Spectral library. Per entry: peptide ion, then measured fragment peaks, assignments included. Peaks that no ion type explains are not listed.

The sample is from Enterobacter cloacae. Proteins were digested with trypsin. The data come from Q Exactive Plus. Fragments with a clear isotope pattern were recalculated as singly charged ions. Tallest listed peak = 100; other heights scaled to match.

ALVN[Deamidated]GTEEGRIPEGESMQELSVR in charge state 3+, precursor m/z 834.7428
#1 175.119 / 2 "y1"
#2 185.129 / 15 "b2"
#3 284.197 / 2 "b3"
#4 361.220 / 1 "y3"
#5 474.304 / 2 "y4"
#6 603.350 / 2 "y5"
#7 731.404 / 4 "y6"
#8 862.450 / 2 "y7"
#9 949.476 / 4 "y8"
#10 1078.518 / 1 "y9"
#11 1135.543 / 5 "y10"
#12 1150.552 / 2 "y21-18^2+"
#13 1361.638 / 10 "y12"
#14 1687.843 / 11 "y15"
#15 1816.885 / 9 "y16"
#16 1945.930 / 11 "y17"
#17 2046.976 / 13 "y18"
#18 2085.989 / 3 "y19-18"
#19 2103.998 / 28 "y19"
#20 2201.010 / 20 "y20-18"
#21 2219.025 / 100 "y20"
#22 2300.086 / 3 "y21-18"
#23 2301.080 / 6 "y21-17"
#24 2318.094 / 38 "y21"
Reliability: confident, 98%

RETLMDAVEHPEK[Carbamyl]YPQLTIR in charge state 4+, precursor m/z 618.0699
#1 171.113 / 20 "internal-AV"
#2 175.120 / 14 "y1"
#3 226.119 / 12 "internal-PQ"
#4 242.151 / 12 "internal-QL"
#5 288.204 / 4 "y2"
#6 387.202 / 5 "b3"
#7 389.252 / 25 "y3"
#8 500.286 / 27 "b4"
#9 502.337 / 47 "y4"
#10 613.374 / 14 "y5-17"
#11 630.397 / 17 "y5"
#12 710.422 / 20 "y6-17"
#13 727.449 / 100 "y6"
#14 746.352 / 28 "b6"
#15 817.388 / 16 "b7"
#16 890.509 / 6 "y7"
#17 916.453 / 4 "b8"
#18 1045.500 / 20 "b9"
#19 1182.560 / 53 "b10"
#20 1270.673 / 5 "y10-17"
#21 1408.657 / 36 "b12"
#22 1562.730 / 59 "b13-17"
#23 1579.759 / 33 "b13"
#24 1725.794 / 35 "b14-17"
#25 1742.816 / 15 "b14"
Reliability: probable, 90%